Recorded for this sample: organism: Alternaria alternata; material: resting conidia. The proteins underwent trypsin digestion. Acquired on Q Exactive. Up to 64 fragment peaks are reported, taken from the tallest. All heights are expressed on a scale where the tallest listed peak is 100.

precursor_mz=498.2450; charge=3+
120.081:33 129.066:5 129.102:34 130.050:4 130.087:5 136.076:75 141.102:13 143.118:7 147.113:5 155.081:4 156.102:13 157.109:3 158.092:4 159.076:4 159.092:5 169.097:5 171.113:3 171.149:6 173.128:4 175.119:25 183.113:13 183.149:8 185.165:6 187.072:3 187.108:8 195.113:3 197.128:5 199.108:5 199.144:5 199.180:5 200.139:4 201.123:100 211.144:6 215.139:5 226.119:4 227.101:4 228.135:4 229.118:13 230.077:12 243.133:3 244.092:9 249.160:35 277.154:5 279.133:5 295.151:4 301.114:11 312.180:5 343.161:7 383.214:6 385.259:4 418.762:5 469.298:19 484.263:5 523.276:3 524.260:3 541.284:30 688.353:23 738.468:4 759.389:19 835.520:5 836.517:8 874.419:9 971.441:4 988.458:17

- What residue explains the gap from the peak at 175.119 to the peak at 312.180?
  With a residue mass of 137.059, histidine (H) matches the gap of 137.061.

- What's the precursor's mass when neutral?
  Take the m/z, subtract 1.00728, multiply what remains by 3, and you get 1491.713 Da.

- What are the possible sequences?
  1. DIYINDAFGTAHR (near certain, 99%)

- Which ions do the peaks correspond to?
  201.123: a_2 | 136.076: imm Y | 249.160: IY-CO internal | 120.081: imm F | 541.284: y_5 | 175.119: y_1 | 688.353: y_6 | 759.389: y_7 | 988.458: y_9 | 229.118: b_2 | 230.077: ND internal | 301.114: NDA internal | 874.419: y_8 | 343.161: IND internal | 383.214: y_3 | 277.154: IY internal | 484.263: y_4 | 312.180: y_2 | 200.139: IN-CO internal | 295.151: y_2-NH3 | 159.076: GT internal | 228.135: IN internal | 158.092: y_1-NH3 | 971.441: y_9-NH3 | 187.072: DA internal | 524.260: y_5-NH3 | 523.276: y_5-H2O | 157.109: y_1-H2O

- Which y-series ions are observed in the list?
  y1, y2, y3, y4, y5, y6, y7, y8 and y9.

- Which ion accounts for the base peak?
  The peak at m/z 201.123 belongs to a_2, i.e. the first 2 residues (DI), charge 1+, minus CO.